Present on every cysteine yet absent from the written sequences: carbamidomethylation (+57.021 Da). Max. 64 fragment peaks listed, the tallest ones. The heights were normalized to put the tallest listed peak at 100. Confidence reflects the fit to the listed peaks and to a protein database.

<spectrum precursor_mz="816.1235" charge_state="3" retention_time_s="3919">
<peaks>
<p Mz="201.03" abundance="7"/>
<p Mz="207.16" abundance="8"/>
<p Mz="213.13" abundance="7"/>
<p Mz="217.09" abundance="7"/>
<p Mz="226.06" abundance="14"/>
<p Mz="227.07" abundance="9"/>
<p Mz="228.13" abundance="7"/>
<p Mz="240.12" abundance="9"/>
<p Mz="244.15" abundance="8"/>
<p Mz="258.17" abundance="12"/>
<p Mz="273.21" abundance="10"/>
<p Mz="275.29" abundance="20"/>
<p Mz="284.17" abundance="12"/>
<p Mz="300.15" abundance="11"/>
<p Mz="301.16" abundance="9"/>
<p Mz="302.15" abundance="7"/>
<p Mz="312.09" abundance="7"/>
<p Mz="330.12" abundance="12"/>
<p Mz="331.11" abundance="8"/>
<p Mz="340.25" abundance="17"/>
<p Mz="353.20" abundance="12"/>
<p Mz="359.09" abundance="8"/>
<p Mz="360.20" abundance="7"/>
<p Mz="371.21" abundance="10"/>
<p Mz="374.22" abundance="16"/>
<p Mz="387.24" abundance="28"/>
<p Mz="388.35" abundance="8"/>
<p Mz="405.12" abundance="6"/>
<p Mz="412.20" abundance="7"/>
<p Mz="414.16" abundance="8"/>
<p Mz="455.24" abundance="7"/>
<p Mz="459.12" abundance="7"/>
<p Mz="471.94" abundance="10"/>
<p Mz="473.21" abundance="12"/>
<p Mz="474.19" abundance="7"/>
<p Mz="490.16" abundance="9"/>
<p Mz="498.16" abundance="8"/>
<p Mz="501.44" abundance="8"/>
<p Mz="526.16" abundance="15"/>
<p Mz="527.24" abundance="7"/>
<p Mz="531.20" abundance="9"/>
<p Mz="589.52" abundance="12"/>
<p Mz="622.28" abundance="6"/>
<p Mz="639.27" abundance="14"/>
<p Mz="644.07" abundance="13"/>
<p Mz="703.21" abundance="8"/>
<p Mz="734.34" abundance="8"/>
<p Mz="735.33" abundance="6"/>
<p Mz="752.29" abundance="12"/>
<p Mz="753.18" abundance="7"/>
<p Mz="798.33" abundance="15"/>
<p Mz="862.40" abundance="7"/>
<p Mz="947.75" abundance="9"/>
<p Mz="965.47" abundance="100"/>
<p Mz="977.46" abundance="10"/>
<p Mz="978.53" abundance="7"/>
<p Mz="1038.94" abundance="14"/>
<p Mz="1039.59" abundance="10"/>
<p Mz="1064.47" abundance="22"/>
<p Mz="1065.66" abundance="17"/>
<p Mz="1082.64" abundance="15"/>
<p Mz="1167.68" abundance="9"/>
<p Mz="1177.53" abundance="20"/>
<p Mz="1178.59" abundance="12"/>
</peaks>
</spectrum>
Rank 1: LGLSFPQNWLLLSDQFNVVKK - 99%
Modified residues: none; Monoisotopic mass: 2445.3420 Da; Precursor mass error: +2.7 ppm; Intensity explained: 40%; Cleavages seen: 10 of 20; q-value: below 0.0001; Neutral mass: 2445.349 Da; Order not fixed by the main ion series: L1-L3, P6-L11, F16-N17, V19-K21
Annotation: 374.22 y3; 473.21 y4; 734.34 y6; 862.40 y7; 977.46 y8; 1064.47 y9; 1177.53 y10; 589.52 y10(2+); 965.47 y16(2+); 1038.94 y17(2+); 284.17 b3; 371.21 b4; 258.17 y2-NH3; 455.24 y4-H2O; 353.20 b4-H2O; 1065.66 y9 isotope; 1178.59 y10 isotope

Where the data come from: The sample was sourced from Bacillus subtilis subsp. subtilis NCIB 3610 = ATCC 6051 = DSM 10. Experimental condition: strain: NCIB 3610; material: pellicle biofilm cells; time: 28 h. Proteolysis: trypsin. Precursors were fragmented using HCD. Fragments were measured at unit resolution, so match them within 0.5 m/z.